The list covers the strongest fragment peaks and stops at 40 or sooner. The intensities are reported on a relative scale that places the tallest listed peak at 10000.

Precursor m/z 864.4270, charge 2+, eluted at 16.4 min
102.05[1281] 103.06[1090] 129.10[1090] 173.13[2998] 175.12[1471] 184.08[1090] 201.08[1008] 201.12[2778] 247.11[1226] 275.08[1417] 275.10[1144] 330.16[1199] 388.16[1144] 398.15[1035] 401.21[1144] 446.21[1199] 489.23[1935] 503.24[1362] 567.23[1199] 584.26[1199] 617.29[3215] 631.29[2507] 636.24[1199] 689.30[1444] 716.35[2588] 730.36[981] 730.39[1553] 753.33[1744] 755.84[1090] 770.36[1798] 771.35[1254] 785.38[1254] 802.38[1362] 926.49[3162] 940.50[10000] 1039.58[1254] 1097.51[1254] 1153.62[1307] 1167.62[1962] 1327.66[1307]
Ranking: {"TVEAC[Propionamide]NLPIVQGPC[Carbamidomethyl]R": "40%", "something else": "60%"}
Measured neutral mass: 1726.839 Da
Assigned peaks: 617.29 (y5), 926.49 (y8), 173.13 (a2), 201.12 (b2), 716.35 (y6), 489.23 (y4), 175.12 (y1), 689.30 (b6), 802.38 (b7), 1153.62 (y10), 1327.66 (y11), 102.05 (imm. E), 1039.58 (y9), 401.21 (b4)

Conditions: Protease: trypsin. Ion dissociation was performed by HCD.